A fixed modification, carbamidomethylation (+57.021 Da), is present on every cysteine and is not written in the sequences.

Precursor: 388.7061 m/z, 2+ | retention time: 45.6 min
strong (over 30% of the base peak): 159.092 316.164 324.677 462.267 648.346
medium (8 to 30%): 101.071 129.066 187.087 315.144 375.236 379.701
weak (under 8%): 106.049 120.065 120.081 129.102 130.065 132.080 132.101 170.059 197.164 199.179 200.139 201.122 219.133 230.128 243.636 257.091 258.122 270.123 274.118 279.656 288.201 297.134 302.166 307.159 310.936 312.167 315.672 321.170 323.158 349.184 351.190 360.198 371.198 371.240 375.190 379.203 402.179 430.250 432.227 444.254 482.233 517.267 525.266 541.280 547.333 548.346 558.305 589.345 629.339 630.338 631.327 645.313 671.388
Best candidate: GAWSSRL
Confidence: very strong
Modified residues: none | Molecular formula: C34H53N11O10 | Intensity explained: 84% | Cleavages seen: 6 of 6
Fragment ions: y(1) +L 132.101; y(2) +R 288.201; y(3) +S 375.236; y(4) +S 462.267; y(5) +W 648.346; y(5)++ 324.677; y(6)++ +A 360.198; b(2) +GA 129.066; b(3) +W 315.144; b(4) +S 402.179; b(6) +SR 645.313; b(6)++ 323.158; y(4)-H2O 444.254; y(5)-H2O 630.338; y(5)-NH3 631.327; y(5)-H2O++ 315.672; y(5)-NH3++ 316.164; y(6)-H2O++ 351.190; b(3)-H2O 297.134; a(2) 101.071; prec-H2O++ 379.701; internal AW-CO 230.128; internal AW 258.122; internal WS 274.118; imm W 159.092

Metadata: Experimental condition: run type: standard. MS/MS fragmentation: HCD. The sample consists of synthetic peptides.